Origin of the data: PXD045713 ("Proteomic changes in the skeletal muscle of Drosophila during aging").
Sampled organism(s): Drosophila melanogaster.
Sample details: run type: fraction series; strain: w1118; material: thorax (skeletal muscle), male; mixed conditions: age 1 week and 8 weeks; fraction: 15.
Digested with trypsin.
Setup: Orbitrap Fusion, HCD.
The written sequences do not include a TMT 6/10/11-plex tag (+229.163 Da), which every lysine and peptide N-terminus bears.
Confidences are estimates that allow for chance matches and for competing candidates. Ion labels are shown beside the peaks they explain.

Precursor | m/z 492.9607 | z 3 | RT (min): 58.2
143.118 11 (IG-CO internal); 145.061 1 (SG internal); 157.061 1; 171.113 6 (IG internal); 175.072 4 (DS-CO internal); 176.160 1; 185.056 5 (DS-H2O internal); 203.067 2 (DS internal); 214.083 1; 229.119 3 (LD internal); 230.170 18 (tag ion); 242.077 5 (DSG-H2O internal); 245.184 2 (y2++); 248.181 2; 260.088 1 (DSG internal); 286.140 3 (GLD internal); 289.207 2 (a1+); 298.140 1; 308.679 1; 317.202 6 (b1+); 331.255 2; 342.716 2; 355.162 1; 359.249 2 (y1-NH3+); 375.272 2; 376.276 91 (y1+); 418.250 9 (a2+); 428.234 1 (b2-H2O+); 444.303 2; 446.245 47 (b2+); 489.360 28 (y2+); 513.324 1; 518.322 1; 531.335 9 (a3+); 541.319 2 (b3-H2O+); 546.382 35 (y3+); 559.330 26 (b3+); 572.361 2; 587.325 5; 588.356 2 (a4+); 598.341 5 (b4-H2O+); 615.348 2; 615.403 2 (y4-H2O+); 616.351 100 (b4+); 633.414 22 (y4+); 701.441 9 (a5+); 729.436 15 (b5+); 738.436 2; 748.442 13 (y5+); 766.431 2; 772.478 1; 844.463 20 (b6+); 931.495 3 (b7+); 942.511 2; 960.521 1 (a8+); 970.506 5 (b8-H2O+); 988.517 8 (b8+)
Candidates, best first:
- SEIGLDSGLK - 99%
Modifications: only the fixed ones | Molecular formula: C59[13C]8H115N13[15N]2O21 | Calculated monoisotopic mass: 1475.8601 Da | Matched intensity: 94% | Bonds covered: 9 of 9 | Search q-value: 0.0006 | Protein: LD30155p (lost, Q9VN21) | Protein's organism: Drosophila melanogaster